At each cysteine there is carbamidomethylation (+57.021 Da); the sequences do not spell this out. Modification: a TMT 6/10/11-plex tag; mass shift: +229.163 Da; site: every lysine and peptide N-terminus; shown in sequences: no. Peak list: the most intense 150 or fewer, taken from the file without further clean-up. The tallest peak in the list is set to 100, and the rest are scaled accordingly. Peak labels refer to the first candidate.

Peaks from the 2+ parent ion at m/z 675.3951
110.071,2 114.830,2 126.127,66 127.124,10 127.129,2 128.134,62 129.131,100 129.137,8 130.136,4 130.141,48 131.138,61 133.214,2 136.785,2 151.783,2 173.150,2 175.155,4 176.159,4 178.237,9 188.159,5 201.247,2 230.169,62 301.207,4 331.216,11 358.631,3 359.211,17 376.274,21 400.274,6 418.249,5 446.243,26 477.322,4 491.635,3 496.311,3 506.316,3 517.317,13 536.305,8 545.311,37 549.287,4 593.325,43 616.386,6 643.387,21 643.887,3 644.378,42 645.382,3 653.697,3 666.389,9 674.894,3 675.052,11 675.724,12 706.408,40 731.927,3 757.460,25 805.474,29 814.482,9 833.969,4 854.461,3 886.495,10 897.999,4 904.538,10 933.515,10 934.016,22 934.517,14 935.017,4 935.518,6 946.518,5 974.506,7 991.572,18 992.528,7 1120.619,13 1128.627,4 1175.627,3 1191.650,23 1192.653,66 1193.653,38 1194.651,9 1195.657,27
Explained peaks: 126.127 is reporter, 127.124 is reporter, 127.129 is reporter, 128.134 is reporter, 129.131 is reporter, 129.137 is reporter, 130.136 is reporter, 130.141 is reporter, 131.138 is reporter, 230.169 is cleaved tag, 331.216 is a1, 359.211 is b1, 376.274 is y1, 418.249 is a2, 446.243 is b2, 517.317 is a3, 536.305 is y2, 545.311 is b3, 593.325 is y3, 616.386 is a4, 644.378 is b4, 645.382 is b4 M+1, 666.389 is precursor-H2O++, 706.408 is y4, 757.460 is b5, 805.474 is y5, 814.482 is b6, 904.538 is y6, 946.518 is a7, 974.506 is b7, 991.572 is y7
Suggested sequence: ESVVLGCK, probability 0.99
PTMs: only the fixed ones | Formula: C53[13C]8H106N12[15N]2O17S | Precursor error: -2.5 ppm | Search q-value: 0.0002 | Measured neutral mass: 1348.776 Da

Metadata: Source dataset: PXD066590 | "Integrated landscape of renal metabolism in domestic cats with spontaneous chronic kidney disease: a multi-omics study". The sample originates from Felis catus. Experimental condition: material: kidney medulla. Proteolysis: trypsin. Which instrument? Orbitrap Fusion Lumos.